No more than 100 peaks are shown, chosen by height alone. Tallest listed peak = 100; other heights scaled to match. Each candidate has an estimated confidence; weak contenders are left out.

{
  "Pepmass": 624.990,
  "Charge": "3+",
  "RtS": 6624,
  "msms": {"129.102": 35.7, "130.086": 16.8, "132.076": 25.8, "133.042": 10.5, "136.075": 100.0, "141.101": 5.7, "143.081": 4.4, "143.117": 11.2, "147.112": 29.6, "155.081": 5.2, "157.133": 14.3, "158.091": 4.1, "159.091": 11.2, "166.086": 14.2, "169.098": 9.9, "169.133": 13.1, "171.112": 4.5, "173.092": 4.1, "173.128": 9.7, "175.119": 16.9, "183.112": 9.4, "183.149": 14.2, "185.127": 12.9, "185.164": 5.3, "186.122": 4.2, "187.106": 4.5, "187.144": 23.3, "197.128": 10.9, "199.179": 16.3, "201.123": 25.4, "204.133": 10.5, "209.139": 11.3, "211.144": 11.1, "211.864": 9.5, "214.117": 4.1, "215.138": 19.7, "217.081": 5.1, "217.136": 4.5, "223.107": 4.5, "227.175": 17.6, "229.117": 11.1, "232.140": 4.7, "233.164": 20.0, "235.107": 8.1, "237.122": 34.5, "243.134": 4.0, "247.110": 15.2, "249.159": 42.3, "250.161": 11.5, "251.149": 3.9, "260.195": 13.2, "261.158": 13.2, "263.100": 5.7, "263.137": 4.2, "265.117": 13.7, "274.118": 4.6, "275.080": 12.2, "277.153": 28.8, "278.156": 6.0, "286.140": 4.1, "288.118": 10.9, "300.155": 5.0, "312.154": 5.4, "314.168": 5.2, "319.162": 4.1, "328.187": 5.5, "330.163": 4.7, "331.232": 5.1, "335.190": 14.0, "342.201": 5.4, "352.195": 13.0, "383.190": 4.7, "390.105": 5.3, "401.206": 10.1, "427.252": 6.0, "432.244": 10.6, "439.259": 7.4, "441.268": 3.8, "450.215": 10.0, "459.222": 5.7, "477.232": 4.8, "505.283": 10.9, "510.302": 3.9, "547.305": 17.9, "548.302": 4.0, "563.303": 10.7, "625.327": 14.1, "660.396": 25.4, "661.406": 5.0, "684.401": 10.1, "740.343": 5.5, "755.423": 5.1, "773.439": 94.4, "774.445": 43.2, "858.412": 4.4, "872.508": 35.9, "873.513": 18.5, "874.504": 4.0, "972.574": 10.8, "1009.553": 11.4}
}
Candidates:
  NC[Carbamidomethyl]DFITIHVPLLDSTK (confidence 99%)
Modifications: carbamidomethylation on C2
Theoretical neutral mass: 1871.9451 Da
Intensity explained: 30%
Cleavages seen: 9 of 15
Interpreted peaks: y7+ 773.439, y7+ isotope 774.445, y8+ 872.508, y1-H2O+ 129.102, y1+ 147.112, y8+ isotope 873.513, y1-NH3+ 130.086, y3+ 335.190, TIH internal 352.195, b2+ 275.080, y9+ 1009.553, y3-H2O++ 159.091, y9++ 505.283, y5+ 563.303, Imm-C(cam) 133.042, y4+ 450.215, LLD internal 342.201, b3+ 390.105, y7-H2O+ 755.423, DFIT internal 477.232

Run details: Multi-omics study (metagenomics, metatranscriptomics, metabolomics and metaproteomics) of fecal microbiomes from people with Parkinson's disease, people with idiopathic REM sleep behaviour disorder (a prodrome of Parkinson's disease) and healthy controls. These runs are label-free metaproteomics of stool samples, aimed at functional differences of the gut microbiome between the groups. Sample details: organism: human gut metagenome; material: feces. The digesting enzyme was trypsin. Data were collected on Q Exactive HF.